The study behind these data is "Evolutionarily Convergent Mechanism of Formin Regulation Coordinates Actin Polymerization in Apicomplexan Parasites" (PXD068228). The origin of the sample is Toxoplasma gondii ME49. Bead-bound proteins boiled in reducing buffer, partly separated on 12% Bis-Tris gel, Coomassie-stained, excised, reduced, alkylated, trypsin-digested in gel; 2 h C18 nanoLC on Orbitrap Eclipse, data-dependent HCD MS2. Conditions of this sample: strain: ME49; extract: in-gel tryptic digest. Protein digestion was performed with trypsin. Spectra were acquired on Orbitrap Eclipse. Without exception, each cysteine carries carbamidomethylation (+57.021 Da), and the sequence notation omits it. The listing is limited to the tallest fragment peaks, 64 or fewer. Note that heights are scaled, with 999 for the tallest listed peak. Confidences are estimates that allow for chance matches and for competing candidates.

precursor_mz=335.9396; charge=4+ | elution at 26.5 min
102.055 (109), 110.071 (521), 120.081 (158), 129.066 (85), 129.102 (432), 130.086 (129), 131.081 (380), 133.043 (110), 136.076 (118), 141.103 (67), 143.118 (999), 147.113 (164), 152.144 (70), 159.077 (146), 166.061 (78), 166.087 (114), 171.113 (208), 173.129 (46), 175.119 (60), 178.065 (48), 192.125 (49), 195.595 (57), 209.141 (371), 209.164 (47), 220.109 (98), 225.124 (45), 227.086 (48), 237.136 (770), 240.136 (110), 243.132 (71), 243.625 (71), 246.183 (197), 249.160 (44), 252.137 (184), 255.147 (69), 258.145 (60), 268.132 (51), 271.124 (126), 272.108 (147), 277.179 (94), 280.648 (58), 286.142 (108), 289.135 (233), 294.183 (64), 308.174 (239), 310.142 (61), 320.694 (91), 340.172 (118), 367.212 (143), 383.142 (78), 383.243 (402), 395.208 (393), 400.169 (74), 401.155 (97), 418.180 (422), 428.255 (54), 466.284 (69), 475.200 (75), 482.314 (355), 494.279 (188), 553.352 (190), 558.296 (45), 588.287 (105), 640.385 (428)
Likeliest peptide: CKELGISAVHVK (almost certain, 99%)
PTMs: only the fixed ones
Calculated mass: 1339.7282 Da
Share of listed intensity explained: 49%
Backbone bonds with an ion: 9 of 11
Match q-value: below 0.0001
Taxon: Toxoplasma gondii
Order not shown by the fragments: C1-K2, L4-G5
Assignments:
147.113,y1
246.183,y2
383.243,y3
192.125,y3++
482.314,y4
553.352,y5
277.179,y5++
640.385,y6
320.694,y6++
289.135,b2
418.180,b3
588.287,b5
129.102,y1-H2O
130.086,y1-NH3
271.124,b2-H2O
272.108,b2-NH3
400.169,b3-H2O
401.155,b3-NH3
133.043,a1
240.136,internal GIS-H2O
258.145,internal GIS
308.174,internal AVH
395.208,internal SAVH
428.255,internal KELG
102.055,imm(E)
110.071,imm(H)